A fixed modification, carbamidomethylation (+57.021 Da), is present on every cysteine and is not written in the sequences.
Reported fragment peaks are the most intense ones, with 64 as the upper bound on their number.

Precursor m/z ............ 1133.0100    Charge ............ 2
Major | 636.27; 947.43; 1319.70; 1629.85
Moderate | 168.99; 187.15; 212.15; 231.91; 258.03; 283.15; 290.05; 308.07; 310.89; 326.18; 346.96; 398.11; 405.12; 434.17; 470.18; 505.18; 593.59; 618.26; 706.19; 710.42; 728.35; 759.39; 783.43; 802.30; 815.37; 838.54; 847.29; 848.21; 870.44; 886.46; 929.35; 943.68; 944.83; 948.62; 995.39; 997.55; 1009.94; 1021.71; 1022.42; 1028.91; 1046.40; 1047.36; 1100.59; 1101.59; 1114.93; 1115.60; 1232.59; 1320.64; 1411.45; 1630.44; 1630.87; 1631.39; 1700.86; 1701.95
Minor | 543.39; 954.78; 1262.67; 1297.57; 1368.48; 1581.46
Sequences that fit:
- MSGECAPNVSVSVSTSHTTISGG	99%
Molecular formula: C90H149N27O37S2
Calculated mass: 2264.0049 Da
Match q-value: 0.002
Source protein: Keratin, type II cytoskeletal 1 (KRT1, P04264)
Peptide ends: one end was not made by the enzyme
Annotation: [(258.03, "b3-H2O"), (405.12, "b4"), (434.17, "y5"), (618.26, "b6-H2O"), (636.27, "b6"), (759.39, "y8"), (815.37, "y17²⁺"), (847.29, "b8"), (929.35, "b9-NH3"), (947.43, "y10"), (948.62, "y10+i"), (995.39, "y20²⁺"), (1046.40, "y11"), (1047.36, "y11+i"), (1232.59, "y13"), (1319.70, "y14"), (1320.64, "y14+i"), (1629.85, "y17"), (1700.86, "y18"), (1701.95, "y18+i")]

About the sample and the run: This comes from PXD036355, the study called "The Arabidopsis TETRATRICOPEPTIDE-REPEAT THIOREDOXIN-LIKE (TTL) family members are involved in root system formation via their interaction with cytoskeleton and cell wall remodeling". Sampled organism(s): Arabidopsis thaliana. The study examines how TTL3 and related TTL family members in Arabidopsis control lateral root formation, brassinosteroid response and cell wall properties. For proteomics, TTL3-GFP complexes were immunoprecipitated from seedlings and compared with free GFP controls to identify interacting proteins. Sample conditions: material: seedlings (2-week-old); extract: anti-GFP immunoprecipitate. Digestion protease: trypsin. Instrument of acquisition: Orbitrap Fusion. Fragments were measured at unit resolution, so match them within 0.5 m/z.